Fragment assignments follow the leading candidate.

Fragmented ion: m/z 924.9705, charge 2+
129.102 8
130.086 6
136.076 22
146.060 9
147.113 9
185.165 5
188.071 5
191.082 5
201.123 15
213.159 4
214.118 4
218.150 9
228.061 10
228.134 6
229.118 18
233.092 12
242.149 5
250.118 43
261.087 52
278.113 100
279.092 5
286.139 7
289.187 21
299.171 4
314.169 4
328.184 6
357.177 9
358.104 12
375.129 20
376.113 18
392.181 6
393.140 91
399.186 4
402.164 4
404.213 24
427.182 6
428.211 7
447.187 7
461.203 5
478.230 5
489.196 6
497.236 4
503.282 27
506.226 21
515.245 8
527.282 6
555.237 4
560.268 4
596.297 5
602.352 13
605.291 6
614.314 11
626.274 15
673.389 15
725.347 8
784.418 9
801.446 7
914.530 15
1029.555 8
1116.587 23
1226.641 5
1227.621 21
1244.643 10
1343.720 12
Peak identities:
* 278.113 = b2
* 393.140 = b3
* 261.087 = b2-NH3
* 250.118 = a2
* 503.282 = y5
* 404.213 = y4
* 1116.587 = y11
* 136.076 = imm(Y)
* 1227.621 = y12-NH3
* 506.226 = b4
* 289.187 = y3
* 375.129 = b3-H2O
* 376.113 = b3-NH3
* 229.118 = internal DL
* 673.389 = y7
* 201.123 = y2-NH3
* 914.530 = y9
* 602.352 = y6
* 1343.720 = y13
* 614.314 = y12-NH3²⁺
* 1244.643 = y12
* 147.113 = y1
* 784.418 = y8-NH3
* 218.150 = y2
* 357.177 = internal DIQ
* 1029.555 = y10
* 129.102 = y1-H2O
* 801.446 = y8
* 428.211 = internal DIQA
* 286.139 = internal VDA
* 489.196 = b4-NH3
* 328.184 = internal DLV
* 130.086 = y1-NH3
* 228.134 = internal VQ
* 605.291 = b5
* 392.181 = internal YDL
* 242.149 = internal IQ
* 1226.641 = y12-H2O
* 478.230 = a4
* 185.165 = internal LV-CO
* 213.159 = internal LV
* 314.169 = internal VVD
* 299.171 = internal QAV
Rank 1: NYDLVQSDIQAVVDAAK
Assignment confidence: very strong, 99%
Could also be: none found
Modified residues: none
Molecular formula: C80H129N21O29
Calculated mass: 1847.9265 Da
Mass error: -0.0 ppm
Intensity explained: 84%
Cleavages seen: 15 of 16
Measured neutral mass: 1847.926 Da

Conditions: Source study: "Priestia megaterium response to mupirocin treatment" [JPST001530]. The sample analysed here came from Priestia megaterium NBRC 15308 = ATCC 14581. The sample: strain: NBRC 15308 (ATCC 14581). Proteins were subjected to digestion with trypsin. Mass spectrometer: Q Exactive.